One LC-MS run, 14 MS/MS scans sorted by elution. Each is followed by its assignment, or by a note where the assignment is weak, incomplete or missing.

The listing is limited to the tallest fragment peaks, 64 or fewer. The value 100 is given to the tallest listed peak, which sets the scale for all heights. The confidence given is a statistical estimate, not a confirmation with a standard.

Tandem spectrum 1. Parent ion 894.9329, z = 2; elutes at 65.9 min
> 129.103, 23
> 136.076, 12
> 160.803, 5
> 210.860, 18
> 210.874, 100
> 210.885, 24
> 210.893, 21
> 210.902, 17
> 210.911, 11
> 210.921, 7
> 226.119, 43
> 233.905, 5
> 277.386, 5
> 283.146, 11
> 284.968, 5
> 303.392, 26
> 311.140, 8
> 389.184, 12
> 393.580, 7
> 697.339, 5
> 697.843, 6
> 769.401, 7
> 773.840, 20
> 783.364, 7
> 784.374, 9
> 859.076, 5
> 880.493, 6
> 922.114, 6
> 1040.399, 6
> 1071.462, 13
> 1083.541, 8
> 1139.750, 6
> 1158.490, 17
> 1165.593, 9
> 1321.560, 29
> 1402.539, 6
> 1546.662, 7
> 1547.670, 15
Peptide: KLPQYSC(cam)QSTTMSTR as its M+1 isotope
Est. probability: 0.90
Explained intensity: 24% | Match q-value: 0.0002 | Neutral mass: 1787.851 Da (M+1 peak)
Peak labels:
136.076,Y immonium
773.840,y13++
783.364,y7
784.374,y7 13C
1071.462,y9
1158.490,y10
1321.560,y11
1546.662,y13
1547.670,y13 13C

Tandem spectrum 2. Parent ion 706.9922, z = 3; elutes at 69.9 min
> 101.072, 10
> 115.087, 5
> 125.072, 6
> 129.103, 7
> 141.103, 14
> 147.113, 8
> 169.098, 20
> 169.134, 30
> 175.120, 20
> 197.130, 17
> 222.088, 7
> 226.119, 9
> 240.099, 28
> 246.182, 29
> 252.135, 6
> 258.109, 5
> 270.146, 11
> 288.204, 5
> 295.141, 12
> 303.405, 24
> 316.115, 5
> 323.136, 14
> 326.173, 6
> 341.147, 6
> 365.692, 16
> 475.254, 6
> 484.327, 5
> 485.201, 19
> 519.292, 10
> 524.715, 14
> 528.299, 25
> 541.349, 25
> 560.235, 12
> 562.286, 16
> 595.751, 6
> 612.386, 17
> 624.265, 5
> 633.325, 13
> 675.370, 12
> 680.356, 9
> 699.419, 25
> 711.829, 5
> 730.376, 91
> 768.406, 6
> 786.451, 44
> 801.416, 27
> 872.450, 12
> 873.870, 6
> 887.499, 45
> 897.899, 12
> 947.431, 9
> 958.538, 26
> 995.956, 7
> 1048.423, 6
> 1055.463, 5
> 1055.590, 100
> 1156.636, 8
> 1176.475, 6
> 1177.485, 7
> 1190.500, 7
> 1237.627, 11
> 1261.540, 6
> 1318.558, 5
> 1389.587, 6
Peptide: GAPVENEAAAEDAAAPASGGDVK and a sodium ion in place of a proton (+21.982 Da), position not fixed by the fragments
Est. probability: 0.90
Neutral mass: 2117.955 Da
Peak labels:
101.072,a2
129.103,y1-H2O
147.113,y1
226.119,b3
246.182,y2
258.109,internal DAA
326.173,internal PVE
365.692,y8++
475.254,y5
485.201,internal PASGGD
562.286,y6
633.325,y7
711.829,y16++
730.376,y8
801.416,y9
872.450,y10
897.899,y19++
947.431,y20++
995.956,y21++
1176.475,b12
1177.485,b12 13C
1318.558,b14
1389.587,b15

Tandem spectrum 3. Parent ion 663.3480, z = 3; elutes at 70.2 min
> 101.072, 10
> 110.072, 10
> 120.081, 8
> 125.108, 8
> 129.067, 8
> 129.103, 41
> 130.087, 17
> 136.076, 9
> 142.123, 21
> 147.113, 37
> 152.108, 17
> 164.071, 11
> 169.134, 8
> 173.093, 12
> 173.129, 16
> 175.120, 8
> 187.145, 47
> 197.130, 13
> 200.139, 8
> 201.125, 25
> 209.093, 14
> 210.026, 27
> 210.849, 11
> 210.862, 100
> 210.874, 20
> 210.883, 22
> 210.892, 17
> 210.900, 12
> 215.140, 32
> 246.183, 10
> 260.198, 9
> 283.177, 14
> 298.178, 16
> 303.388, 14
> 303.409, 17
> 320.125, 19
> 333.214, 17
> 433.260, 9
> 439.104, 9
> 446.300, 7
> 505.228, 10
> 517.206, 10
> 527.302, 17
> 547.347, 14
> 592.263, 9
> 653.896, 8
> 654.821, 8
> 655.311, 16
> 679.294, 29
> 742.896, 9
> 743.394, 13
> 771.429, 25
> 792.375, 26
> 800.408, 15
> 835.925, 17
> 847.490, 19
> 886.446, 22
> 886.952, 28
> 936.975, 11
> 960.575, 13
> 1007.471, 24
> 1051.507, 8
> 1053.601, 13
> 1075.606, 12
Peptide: LTTADGQSHDLGKDTISVK as its M+2 isotope
Est. probability: 0.99
Explained intensity: 39% | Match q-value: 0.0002 | Neutral mass: 1987.022 Da (M+2 peak)
Peak labels:
101.072,Q immonium
110.072,H immonium
129.103,y1-H2O
130.087,y1-NH3
147.113,y1
187.145,a2
197.130,b2-H2O
215.140,b2
246.183,y2
298.178,b3-H2O
333.214,y3
446.300,y4
547.347,y5
742.896,y14++
743.394,y14++ 13C
800.408,y15++
835.925,y16++
847.490,y8
886.446,y17++
886.952,y17++ 13C
936.975,y18++
960.575,y9
1075.606,y10

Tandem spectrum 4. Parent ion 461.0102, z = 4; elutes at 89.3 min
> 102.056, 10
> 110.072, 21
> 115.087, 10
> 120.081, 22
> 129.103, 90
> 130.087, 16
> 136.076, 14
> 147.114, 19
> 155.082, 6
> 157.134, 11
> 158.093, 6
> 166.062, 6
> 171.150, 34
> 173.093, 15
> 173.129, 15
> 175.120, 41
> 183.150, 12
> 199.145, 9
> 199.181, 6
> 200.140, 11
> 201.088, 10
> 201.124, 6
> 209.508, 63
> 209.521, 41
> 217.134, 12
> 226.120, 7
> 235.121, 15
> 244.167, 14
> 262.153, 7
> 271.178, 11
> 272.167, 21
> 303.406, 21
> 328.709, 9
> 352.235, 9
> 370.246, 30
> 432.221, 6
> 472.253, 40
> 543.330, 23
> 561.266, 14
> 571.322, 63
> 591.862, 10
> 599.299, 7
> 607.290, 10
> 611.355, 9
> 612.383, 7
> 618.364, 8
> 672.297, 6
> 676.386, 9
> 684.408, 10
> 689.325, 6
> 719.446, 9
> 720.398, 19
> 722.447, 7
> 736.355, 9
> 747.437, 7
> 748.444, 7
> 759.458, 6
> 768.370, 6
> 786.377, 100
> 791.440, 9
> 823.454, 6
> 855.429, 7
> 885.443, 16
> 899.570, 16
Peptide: SLRDVLAAKVPQEQER as its M+2 isotope
Est. probability: 0.99
Explained intensity: 37% | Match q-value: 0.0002 | Neutral mass: 1840.012 Da (M+2 peak)
Peak labels:
102.056,E immonium
158.093,y1-NH3
173.129,a2
175.120,y1
201.124,b2
271.178,internal AAK
370.246,internal AAKV
432.221,y3
472.253,b4
543.330,a5
561.266,y4
571.322,b5
672.297,y5-NH3
684.408,b6
689.325,y5
768.370,y6-H2O
786.377,y6
885.443,y7

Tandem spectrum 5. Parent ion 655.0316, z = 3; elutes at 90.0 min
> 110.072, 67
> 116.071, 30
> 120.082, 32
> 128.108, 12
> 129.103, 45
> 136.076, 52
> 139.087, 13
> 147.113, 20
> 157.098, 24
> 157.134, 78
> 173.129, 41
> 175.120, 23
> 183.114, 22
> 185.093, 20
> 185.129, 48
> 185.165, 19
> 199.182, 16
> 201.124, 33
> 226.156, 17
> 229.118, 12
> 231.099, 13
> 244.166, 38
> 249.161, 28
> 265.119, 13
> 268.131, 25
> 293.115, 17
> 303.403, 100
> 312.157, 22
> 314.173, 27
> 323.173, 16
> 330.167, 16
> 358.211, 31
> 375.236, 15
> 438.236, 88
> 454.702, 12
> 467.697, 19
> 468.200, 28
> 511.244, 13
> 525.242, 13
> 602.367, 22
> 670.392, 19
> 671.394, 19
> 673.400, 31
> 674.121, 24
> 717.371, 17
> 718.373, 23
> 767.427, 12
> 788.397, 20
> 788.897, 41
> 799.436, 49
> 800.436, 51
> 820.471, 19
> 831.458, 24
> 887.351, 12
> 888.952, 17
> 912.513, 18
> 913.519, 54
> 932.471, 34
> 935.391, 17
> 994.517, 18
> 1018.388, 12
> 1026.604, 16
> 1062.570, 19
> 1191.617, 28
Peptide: VTEVITKENQFAQVTVR as its M+1 isotope
Est. probability: 0.99
Explained intensity: 21% | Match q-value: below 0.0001 | Neutral mass: 1962.073 Da (M+1 peak)
Peak labels:
120.082,F immonium
173.129,a2
175.120,y1
183.114,b2-H2O
201.124,b2
312.157,b3-H2O
330.167,b3
358.211,y3-NH3
375.236,y3
602.367,y5
673.400,y6
767.427,y13++
820.471,y7
1062.570,y9
1191.617,y10

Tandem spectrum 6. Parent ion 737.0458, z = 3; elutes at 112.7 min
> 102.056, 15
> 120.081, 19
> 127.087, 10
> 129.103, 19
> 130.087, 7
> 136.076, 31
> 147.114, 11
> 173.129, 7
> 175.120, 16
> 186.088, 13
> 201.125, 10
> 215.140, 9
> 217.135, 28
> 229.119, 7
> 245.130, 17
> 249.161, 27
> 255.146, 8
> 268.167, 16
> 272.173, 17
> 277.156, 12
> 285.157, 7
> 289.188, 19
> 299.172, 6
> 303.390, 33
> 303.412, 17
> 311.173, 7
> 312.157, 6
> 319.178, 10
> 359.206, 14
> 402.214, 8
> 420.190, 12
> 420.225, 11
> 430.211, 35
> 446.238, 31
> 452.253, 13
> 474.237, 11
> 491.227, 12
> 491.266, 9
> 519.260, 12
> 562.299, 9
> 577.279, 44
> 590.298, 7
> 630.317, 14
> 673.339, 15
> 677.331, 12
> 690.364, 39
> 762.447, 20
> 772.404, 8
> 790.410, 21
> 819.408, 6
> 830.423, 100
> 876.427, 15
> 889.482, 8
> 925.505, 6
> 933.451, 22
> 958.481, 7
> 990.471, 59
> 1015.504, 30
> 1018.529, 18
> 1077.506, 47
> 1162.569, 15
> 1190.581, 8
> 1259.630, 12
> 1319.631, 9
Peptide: YLSQGQIVEISGGGELMSSPR as its M+1 isotope
Est. probability: 0.99
Explained intensity: 59% | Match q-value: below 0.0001 | Neutral mass: 2208.116 Da (M+1 peak)
Peak labels:
102.056,E immonium
136.076,Y immonium
173.129,internal LS-CO
175.120,y1
186.088,internal QG
201.125,internal LS
229.119,internal VE
249.161,a2
255.146,y2-NH3
272.173,y2
277.156,b2
299.172,internal GQI
359.206,y3
446.238,y4
474.237,b4-H2O
577.279,y5
673.339,y6-NH3
677.331,b6
690.364,y6
772.404,b7-H2O
790.410,b7
819.408,y7
830.423,y16++
876.427,y8
889.482,b8
933.451,y9
990.471,y10
1018.529,b9
1077.506,y11
1190.581,y12
1319.631,y13

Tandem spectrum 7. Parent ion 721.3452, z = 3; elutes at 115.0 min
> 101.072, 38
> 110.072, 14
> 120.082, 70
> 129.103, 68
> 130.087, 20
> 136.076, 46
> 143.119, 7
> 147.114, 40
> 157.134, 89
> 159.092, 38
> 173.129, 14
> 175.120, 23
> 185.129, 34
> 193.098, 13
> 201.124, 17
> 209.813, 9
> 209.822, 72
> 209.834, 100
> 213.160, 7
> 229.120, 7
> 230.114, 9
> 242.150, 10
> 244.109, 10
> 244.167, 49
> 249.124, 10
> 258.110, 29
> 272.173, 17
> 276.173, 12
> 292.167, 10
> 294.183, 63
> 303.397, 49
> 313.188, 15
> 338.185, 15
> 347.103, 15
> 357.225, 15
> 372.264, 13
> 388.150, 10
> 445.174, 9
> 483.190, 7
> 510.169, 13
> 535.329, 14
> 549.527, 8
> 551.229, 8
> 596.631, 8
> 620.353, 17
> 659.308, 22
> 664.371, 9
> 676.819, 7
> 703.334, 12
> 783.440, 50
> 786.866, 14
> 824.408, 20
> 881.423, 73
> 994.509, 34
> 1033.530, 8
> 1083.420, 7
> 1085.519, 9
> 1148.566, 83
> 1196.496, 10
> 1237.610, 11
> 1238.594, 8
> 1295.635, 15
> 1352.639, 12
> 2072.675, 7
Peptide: ALQEFGYDGWIGC(cam)EYKPK as its M+1 isotope
Est. probability: 0.99
Explained intensity: 48% | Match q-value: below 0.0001 | Neutral mass: 2161.014 Da (M+1 peak)
Peak labels:
101.072,Q immonium
120.082,F immonium
129.103,y1-H2O
130.087,y1-NH3
136.076,Y immonium
147.114,y1
157.134,a2
159.092,W immonium
185.129,b2
244.167,y2
313.188,b3
347.103,internal GC(cam)E
372.264,y3
483.190,internal FGYD
510.169,internal GC(cam)EY
535.329,y4
664.371,y5
676.819,y11++
786.866,y13++
824.408,y6
881.423,y7
994.509,y8
1237.610,y10
1352.639,y11

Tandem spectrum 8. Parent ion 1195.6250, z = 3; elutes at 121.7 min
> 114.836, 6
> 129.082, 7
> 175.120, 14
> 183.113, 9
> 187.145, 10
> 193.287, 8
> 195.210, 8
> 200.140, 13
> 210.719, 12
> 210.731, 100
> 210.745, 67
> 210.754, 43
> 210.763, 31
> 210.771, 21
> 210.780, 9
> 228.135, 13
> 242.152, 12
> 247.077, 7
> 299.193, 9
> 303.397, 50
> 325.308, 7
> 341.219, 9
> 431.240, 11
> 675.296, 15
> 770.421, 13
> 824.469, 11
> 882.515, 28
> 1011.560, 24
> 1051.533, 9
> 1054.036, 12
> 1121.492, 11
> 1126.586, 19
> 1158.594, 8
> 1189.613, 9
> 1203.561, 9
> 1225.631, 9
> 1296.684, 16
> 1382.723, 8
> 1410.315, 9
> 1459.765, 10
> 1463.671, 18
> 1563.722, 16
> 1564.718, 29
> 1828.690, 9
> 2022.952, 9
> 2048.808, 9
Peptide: QVLQSSHDGLVIRDYGNLQYAVDEPLLQQQR as its M+2 isotope
Est. probability: 0.85
Explained intensity: 22% | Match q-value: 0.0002 | Neutral mass: 3583.853 Da (M+2 peak)
Peak labels:
175.120,y1
200.140,a2
228.135,b2
341.219,b3
431.240,y3
882.515,y7
1011.560,y8
1054.036,b19-NH3++
1126.586,y9
1296.684,y11
1459.765,y12

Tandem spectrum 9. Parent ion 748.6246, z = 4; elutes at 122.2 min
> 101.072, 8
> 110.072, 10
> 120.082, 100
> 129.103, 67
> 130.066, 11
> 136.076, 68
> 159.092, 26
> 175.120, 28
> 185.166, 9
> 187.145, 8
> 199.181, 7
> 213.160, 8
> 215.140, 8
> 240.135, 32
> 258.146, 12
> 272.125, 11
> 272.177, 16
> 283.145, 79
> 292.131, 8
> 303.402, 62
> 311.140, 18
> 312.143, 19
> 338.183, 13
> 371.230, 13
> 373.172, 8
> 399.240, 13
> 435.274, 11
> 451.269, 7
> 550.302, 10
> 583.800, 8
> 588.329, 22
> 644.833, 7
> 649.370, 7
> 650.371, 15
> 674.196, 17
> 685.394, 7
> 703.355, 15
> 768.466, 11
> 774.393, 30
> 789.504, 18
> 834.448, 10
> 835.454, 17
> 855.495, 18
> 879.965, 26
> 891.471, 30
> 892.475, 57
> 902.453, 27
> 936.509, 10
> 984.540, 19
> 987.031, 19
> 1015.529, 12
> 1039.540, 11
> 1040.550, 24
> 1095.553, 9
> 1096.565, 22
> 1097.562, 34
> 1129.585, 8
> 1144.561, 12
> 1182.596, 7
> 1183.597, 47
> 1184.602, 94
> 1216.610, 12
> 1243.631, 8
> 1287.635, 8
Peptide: EKLLC(cam)NGDKWESEIASNLQADHLYR as its M+2 isotope
Est. probability: 0.90
Alternative assignments: EKLLC(cam)N(deam)GDKWESEIASNLQADHLYR as its M+1 isotope (0.05)
Deamidation and a 13C precursor both add about 1 Da.
Explained intensity: 25% | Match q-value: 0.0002 | Neutral mass: 2990.469 Da (M+2 peak)
Peak labels (top candidate):
101.072,Q immonium
110.072,H immonium
136.076,Y immonium
159.092,W immonium
175.120,y1
240.135,b2-H2O
258.146,b2
338.183,y2
371.230,b3
451.269,y3
588.329,y4
703.355,y5
774.393,y6
902.453,y7
1015.529,y8
1129.585,y9
1216.610,y10

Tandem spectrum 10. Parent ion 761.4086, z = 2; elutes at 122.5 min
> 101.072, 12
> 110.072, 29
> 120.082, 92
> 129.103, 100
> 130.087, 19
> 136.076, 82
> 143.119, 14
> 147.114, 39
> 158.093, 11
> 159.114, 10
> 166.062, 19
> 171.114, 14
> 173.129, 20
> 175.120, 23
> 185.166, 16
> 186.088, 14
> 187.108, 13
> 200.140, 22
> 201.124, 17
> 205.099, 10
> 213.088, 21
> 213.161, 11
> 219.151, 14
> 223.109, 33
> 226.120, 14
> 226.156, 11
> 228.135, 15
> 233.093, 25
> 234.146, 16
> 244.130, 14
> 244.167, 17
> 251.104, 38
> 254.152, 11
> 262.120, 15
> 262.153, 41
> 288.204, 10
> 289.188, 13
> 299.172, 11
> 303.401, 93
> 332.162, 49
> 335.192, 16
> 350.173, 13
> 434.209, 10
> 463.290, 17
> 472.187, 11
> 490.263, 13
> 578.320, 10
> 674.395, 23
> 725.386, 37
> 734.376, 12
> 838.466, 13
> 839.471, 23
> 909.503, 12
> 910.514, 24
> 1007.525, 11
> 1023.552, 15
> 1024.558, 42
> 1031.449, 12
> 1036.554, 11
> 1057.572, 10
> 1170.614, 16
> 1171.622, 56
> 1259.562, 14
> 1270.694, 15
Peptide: YSVFNAIFDKTSK as its M+2 isotope
Est. probability: 0.90
Explained intensity: 54% | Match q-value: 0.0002 | Neutral mass: 1520.803 Da (M+2 peak)
Peak labels:
120.082,F immonium
129.103,y1-H2O
130.087,y1-NH3
136.076,Y immonium
147.114,y1
223.109,a2
233.093,b2-H2O
234.146,y2
251.104,b2
299.172,internal NAI
332.162,b3-H2O
335.192,y3
350.173,b3
463.290,y4
578.320,y5
725.386,y6
838.466,y7
839.471,y7 13C
909.503,y8
910.514,y8 13C
1023.552,y9
1024.558,y9 13C
1170.614,y10
1171.622,y10 13C

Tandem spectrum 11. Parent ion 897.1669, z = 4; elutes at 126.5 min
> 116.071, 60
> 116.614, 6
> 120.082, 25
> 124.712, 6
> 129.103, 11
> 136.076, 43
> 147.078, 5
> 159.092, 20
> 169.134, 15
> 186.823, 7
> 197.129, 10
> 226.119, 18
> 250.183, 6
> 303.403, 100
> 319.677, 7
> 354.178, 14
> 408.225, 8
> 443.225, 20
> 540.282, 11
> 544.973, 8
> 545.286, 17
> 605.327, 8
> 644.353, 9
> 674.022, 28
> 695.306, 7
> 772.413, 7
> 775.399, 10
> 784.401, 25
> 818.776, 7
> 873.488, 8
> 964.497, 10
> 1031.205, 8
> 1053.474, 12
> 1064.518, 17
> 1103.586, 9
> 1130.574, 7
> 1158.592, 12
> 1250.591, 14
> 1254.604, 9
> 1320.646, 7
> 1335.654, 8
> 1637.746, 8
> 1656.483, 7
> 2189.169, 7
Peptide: NKEAPPFPTFYGEPQQDGDDVWYEQVHNFK as its M+3 isotope
Est. probability: 0.35
Alternative assignments: NKEAPPFPTFYGEPQ(deam)QDGDDVWYEQVHNFK as its M+2 isotope (0.25); NKEAPPFPTFYGEPQQ(deam)DGDDVWYEQVHNFK as its M+2 isotope (0.25)
Deamidation and a 13C precursor both add about 1 Da.
Neutral mass: 3584.638 Da (M+3 peak)
Peak labels (top candidate):
120.082,F immonium
129.103,y1-H2O
136.076,Y immonium
159.092,W immonium
226.119,b2-NH3
354.178,b3-H2O
408.225,y3
443.225,b4
540.282,b5
545.286,y4
644.353,y5
695.306,internal PTFYGE
772.413,y6
784.401,b7
964.497,b9-H2O
1064.518,y8
1250.591,y9

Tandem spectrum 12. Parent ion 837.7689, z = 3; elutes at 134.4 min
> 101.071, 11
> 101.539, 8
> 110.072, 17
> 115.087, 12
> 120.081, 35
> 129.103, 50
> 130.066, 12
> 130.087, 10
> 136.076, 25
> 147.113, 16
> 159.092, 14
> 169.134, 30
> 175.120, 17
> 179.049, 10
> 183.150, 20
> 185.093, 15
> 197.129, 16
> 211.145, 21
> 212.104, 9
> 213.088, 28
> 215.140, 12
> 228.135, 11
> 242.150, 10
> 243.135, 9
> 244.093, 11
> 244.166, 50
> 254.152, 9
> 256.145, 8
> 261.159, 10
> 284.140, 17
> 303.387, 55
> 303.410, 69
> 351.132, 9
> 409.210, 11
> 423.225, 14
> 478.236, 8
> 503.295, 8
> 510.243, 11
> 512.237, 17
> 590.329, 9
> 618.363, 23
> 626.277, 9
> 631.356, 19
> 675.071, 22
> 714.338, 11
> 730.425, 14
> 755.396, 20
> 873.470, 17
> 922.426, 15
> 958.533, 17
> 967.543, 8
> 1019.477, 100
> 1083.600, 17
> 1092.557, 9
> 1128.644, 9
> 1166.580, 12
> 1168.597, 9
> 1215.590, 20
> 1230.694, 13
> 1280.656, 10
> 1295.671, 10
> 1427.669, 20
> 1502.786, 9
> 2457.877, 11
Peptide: FKNLSPWPLPDPVPDDTLEMAK as its M+1 isotope
Est. probability: 0.90
Explained intensity: 34% | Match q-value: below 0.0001 | Neutral mass: 2510.285 Da (M+1 peak)
Peak labels:
120.081,F immonium
129.103,y1-H2O
130.087,y1-NH3
147.113,y1
159.092,W immonium
409.210,internal PDPV
423.225,internal PLPD
478.236,y4
503.295,b4
510.243,y9++
590.329,b5
714.338,y13++
873.470,b7
922.426,y8
1019.477,y9
1083.600,b9
1215.590,y11
1295.671,b11
1427.669,y13

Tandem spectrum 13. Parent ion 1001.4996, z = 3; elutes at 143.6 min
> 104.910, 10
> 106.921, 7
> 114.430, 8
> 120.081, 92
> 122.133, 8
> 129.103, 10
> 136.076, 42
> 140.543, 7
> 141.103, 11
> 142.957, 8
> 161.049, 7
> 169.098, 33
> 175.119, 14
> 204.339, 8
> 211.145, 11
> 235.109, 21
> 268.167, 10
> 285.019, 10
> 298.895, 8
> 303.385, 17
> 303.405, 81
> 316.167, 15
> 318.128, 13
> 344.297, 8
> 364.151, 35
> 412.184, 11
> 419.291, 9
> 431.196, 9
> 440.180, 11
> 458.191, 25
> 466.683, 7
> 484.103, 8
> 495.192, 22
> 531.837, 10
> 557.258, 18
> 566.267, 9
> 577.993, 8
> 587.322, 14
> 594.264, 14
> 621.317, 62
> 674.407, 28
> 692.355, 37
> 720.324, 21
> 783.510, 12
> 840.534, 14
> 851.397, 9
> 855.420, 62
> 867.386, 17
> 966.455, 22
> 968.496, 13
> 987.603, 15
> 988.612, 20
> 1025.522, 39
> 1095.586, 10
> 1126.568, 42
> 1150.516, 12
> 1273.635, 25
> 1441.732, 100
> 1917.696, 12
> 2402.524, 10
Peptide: YAEMVPTSGDVYFVPAFTGLYAPYWR as its M+2 isotope
Est. probability: 0.90
Explained intensity: 62% | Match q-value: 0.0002 | Neutral mass: 3001.477 Da (M+2 peak)
Peak labels:
120.081,F immonium
136.076,Y immonium
141.103,internal PA-CO
169.098,internal PA
175.119,y1
235.109,b2
268.167,internal VPA
316.167,internal PAF
364.151,b3
431.196,internal AEMV
458.191,internal PTSGD
495.192,b4
557.258,internal PTSGDV
566.267,a5
587.322,internal PAFTGL
594.264,b5
621.317,y4
692.355,y5
855.420,y6
968.496,y7
1025.522,y8
1126.568,y9
1150.516,b11
1273.635,y10
1441.732,y12

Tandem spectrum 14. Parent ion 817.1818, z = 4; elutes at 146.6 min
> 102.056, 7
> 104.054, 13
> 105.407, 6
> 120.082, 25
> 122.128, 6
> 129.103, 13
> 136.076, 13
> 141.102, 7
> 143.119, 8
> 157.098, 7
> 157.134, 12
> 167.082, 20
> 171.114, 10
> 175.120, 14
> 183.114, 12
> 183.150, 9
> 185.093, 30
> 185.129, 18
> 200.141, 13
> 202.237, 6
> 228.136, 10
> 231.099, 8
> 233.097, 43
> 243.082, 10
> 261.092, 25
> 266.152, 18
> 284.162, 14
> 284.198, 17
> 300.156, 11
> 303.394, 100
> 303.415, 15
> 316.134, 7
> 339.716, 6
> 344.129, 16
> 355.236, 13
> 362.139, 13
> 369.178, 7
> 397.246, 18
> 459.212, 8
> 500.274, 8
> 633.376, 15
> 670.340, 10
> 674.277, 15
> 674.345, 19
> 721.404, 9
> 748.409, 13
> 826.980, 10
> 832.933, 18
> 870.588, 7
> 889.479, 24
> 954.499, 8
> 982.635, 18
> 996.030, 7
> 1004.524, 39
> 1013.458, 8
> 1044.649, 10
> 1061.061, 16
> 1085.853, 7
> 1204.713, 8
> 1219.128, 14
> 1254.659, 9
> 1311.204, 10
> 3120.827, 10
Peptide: EMTPSVLADSLITEIDTDESKIKDLMITR as its M+1 isotope
Est. probability: 0.90
Explained intensity: 40% | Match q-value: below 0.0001 | Neutral mass: 3264.698 Da (M+1 peak)
Peak labels:
102.056,a1
104.054,M immonium
175.120,y1
233.097,a2
243.082,b2-H2O
261.092,b2
266.152,internal PSV-H2O
284.162,internal PSV
284.198,internal VLA
300.156,internal LAD
344.129,b3-H2O
362.139,b3
397.246,internal PSVL
459.212,internal TEID
633.376,y5
748.409,y6
832.933,y14++
889.479,y15++
1004.524,y17++
1013.458,b10-H2O
1061.061,y18++
1204.713,y10

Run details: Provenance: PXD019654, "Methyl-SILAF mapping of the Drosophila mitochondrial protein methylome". Taxonomy: Drosophila melanogaster. Protease for the digest: trypsin. Fragmentation = HCD.